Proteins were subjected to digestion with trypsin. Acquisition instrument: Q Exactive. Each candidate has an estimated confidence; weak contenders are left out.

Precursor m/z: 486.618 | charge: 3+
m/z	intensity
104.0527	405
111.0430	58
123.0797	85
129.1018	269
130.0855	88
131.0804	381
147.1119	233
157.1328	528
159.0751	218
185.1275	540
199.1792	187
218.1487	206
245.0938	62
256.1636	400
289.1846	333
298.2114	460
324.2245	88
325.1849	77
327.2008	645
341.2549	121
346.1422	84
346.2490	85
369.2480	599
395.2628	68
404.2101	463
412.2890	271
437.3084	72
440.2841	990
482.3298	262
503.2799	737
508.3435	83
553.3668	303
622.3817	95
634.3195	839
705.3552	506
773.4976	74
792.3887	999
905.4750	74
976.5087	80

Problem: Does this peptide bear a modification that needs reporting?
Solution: None to report.

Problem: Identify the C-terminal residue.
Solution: K, lysine.

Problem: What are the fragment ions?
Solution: y1 = 147.11, y2 = 218.15, y3 = 289.18, y4 = 404.21, y5 = 503.28, y6 = 634.32, y7 = 705.36, y8 = 792.39, y9 = 905.48, y10 = 976.51, b2 = 185.13, b3 = 298.21, b5 = 482.33, b6 = 553.37, y1-H2O = 129.10, y1-NH3 = 130.09, a2 = 157.13, int(SA-CO) = 131.08, int(SA) = 159.08, int(LAA) = 256.16, int(MVD) = 346.14, int(AILA) = 369.25, immonium M = 104.05

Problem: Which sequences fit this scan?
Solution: IAILAAISAMVDAAK
Assignment confidence: 99%

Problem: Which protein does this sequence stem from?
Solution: Elongation factor 3A (YEF3, P16521), residues 147 to 161.

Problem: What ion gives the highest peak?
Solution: The peak at m/z 792.3887 comes from y8, that is, the last 8 residues (SAMVDAAK), charge 1+.

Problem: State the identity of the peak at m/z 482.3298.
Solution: At m/z 482.3298: b5, corresponding to the first 5 residues (IAILA), charge 1+.